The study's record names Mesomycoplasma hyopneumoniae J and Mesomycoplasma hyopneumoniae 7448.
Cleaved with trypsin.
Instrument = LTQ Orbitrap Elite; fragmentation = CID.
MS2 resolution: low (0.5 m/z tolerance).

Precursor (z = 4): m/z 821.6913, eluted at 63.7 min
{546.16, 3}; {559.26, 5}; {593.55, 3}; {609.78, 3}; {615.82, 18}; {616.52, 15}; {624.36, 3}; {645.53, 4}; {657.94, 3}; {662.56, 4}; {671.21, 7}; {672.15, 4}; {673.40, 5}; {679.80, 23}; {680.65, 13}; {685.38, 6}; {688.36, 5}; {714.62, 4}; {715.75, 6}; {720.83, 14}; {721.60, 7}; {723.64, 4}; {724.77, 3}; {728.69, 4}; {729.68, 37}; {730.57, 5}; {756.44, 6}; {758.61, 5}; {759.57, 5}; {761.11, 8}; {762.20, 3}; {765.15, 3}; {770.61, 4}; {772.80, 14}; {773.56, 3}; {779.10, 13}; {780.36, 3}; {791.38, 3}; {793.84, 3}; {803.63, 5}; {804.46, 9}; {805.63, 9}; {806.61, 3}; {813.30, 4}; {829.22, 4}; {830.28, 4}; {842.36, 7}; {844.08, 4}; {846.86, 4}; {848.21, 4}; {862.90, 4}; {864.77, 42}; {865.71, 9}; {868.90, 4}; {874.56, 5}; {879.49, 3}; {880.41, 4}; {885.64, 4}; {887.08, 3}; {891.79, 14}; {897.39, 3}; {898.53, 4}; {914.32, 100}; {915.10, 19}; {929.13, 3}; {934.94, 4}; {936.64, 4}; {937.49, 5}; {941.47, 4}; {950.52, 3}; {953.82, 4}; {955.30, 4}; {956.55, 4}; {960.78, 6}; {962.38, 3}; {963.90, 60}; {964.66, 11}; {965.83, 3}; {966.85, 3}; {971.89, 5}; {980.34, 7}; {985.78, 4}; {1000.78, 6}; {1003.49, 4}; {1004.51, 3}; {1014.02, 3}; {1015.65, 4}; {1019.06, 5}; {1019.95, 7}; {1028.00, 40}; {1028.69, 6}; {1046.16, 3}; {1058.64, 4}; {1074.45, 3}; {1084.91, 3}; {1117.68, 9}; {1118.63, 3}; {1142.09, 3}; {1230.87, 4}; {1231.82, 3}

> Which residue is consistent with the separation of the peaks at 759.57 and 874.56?
Here the gap is 114.99, a match for aspartate (D) with its residue mass of 115.03.

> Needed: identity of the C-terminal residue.
The residue is lysine (K).

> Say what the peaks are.
| m/z | ion |
|---|---|
| 772.80 | y14++ |
| 864.77 | y16++ +AI |
| 914.32 | y17++ +V |
| 963.90 | y18++ +V |
| 1028.00 | y19++ +Q |
| 804.46 | y22+++ +ENL |
| 645.53 | b5 |
| 759.57 | b6 +N |
| 874.56 | b7 +D |
| 1117.68 | b9 +EN |
| 729.68 | b12++ +LQV |
| 779.10 | b13++ +V |
| 805.63 | b14-H2O++ |
| 615.82 | b10++ or y5 |
| 1118.63 | b9 isotope |

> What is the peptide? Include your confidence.
RLFEVNDENLQVVAINDLTDASVLAHLFK (firm)

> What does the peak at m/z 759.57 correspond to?
Peak m/z 759.57 -> b6: the first 6 residues (RLFEVN), charge 1+.

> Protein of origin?
Glyceraldehyde-3-phosphate dehydrogenase (gap, Q4AAR8, Mesomycoplasma hyopneumoniae), residues 19 to 47.

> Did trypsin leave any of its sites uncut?
1 missed, following R1.

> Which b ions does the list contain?
b5, b6, b7, b9, b12 and b13.